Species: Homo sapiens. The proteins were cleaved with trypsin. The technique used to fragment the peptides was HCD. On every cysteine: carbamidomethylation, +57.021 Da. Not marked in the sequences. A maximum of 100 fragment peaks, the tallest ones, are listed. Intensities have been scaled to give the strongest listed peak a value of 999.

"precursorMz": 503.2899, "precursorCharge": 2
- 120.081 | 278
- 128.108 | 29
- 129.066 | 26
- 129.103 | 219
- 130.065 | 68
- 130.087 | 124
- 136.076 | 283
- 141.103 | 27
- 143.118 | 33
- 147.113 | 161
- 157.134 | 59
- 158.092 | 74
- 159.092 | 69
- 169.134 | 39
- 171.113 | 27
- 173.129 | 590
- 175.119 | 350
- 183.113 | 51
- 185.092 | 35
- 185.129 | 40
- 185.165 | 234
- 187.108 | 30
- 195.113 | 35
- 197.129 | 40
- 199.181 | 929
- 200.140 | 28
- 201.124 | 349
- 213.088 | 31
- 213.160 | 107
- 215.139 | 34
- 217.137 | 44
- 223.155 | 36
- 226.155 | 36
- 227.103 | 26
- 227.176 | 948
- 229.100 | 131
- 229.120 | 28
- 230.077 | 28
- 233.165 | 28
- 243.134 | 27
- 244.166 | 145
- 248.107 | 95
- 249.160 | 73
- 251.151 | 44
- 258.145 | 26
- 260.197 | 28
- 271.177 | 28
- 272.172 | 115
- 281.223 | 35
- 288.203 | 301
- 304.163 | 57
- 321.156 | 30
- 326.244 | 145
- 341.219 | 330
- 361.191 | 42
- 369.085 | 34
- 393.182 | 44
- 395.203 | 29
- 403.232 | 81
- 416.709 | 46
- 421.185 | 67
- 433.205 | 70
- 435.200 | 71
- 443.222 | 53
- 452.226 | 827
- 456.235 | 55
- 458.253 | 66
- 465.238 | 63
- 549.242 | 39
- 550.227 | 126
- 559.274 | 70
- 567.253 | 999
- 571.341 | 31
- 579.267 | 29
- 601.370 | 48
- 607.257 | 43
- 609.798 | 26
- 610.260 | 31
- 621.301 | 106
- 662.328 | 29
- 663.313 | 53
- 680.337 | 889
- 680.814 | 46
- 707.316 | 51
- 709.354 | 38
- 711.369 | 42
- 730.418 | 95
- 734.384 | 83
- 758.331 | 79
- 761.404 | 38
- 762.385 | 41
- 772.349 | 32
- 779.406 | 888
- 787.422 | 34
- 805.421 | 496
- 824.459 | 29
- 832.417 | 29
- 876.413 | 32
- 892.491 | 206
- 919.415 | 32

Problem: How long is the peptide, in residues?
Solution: 9 residues.

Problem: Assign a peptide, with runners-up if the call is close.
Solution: ILVLN(deam)GGYR [0.99]

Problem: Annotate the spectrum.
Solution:
567.25 → y5
227.18 → b2
199.18 → a2
680.34 → y6
779.41 → y7
452.23 → y4
175.12 → y1
201.12 → internal-LN(deam)-CO
136.08 → immonium Y
185.17 → internal-LV-CO
892.49 → y8
326.24 → b3
550.23 → y5-NH3
213.16 → internal-LV
158.09 → y1-NH3
435.20 → y4-NH3
663.31 → y6-NH3
762.39 → y7-NH3
321.16 → y2-NH3
395.20 → y3
230.08 → internal-N(deam)GG
229.12 → internal-LN(deam)

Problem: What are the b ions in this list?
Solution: b2 and b3.